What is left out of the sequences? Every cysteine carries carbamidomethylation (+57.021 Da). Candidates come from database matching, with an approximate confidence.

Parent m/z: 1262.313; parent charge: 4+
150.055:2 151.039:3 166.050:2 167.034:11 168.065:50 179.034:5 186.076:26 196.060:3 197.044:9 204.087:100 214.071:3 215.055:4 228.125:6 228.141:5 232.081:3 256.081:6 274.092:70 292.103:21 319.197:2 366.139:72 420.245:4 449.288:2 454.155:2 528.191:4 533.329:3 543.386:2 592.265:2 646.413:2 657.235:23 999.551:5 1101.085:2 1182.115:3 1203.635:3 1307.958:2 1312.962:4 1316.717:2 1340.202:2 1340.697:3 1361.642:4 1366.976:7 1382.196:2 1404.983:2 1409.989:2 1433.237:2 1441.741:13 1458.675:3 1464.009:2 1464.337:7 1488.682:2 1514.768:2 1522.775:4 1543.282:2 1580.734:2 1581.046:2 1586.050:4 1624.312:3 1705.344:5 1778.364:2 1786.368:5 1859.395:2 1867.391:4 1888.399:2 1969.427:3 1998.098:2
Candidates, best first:
1. MVSHHNLTTGATLINEQWLLTTAK plus an N-glycan near 2367 Da; its composition is open - 90%
Assignments:
m/z 319.197: y3+
m/z 420.245: y4+
m/z 533.329: y5+
m/z 646.413: y6+
m/z 1203.635: y10+
m/z 1316.717: y11+
m/z 592.265: b5+
m/z 168.065: ox HexNAc-2H2O
m/z 186.076: ox HexNAc-H2O
m/z 204.087: ox HexNAc
m/z 274.092: ox NeuAc-H2O
m/z 292.103: ox NeuAc
m/z 366.139: ox HexHexNAc
m/z 528.191: ox Hex2HexNAc
m/z 657.235: ox HexHexNAcNeuAc
m/z 1340.202: Y0++
m/z 1441.741: Y1++
m/z 1543.282: Y2++
m/z 1624.312: Y3++
m/z 1705.344: Y4++
m/z 1786.368: Y5++
m/z 1340.697: Y0++ M+1

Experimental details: Tissue samples come in paired C and N pieces from nine donors (G2–G10), possibly cancer and adjacent normal tissue. Plasma and RB samples were processed in triplicate with additional pretreatment variants (SMSC, RPR). The sample: material: serum. Proteolysis was carried out with trypsin. Fragmentation mode: HCD.